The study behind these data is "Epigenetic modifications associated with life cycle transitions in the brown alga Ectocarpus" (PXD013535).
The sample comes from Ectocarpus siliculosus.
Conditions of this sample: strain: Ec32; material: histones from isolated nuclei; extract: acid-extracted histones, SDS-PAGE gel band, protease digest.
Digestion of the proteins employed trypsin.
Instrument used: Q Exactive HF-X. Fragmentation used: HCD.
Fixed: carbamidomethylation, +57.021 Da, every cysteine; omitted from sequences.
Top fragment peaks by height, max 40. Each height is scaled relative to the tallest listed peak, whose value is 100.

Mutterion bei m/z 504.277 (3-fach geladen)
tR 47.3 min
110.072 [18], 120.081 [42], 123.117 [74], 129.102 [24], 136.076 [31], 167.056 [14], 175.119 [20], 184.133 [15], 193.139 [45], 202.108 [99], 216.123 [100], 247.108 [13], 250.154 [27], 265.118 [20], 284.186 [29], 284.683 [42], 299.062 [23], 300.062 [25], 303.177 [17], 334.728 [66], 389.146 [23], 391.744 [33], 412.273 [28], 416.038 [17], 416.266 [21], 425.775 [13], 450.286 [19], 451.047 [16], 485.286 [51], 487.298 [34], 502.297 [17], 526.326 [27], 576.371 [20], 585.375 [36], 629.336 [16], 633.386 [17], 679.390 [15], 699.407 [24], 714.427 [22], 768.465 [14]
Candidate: DRPLFILDHQTR (60%)
Observed mass: 1509.809 Da
Annotated peaks:
110.072 [18] = imm H, 120.081 [42] = imm F, 123.117 [74] = none, 129.102 [24] = none, 136.076 [31] = none, 167.056 [14] = none, 175.119 [20] = y1, 184.133 [15] = none, 193.139 [45] = none, 202.108 [99] = none, 216.123 [100] = none, 247.108 [13] = none, 250.154 [27] = none, 265.118 [20] = none, 284.186 [29] = none, 284.683 [42] = none, 299.062 [23] = none, 300.062 [25] = none, 303.177 [17] = none, 334.728 [66] = none, 389.146 [23] = none, 391.744 [33] = none, 412.273 [28] = none, 416.038 [17] = none, 416.266 [21] = none, 425.775 [13] = none, 450.286 [19] = none, 451.047 [16] = none, 485.286 [51] = none, 487.298 [34] = none, 502.297 [17] = none, 526.326 [27] = none, 576.371 [20] = none, 585.375 [36] = none, 629.336 [16] = b5, 633.386 [17] = none, 679.390 [15] = none, 699.407 [24] = none, 714.427 [22] = none, 768.465 [14] = none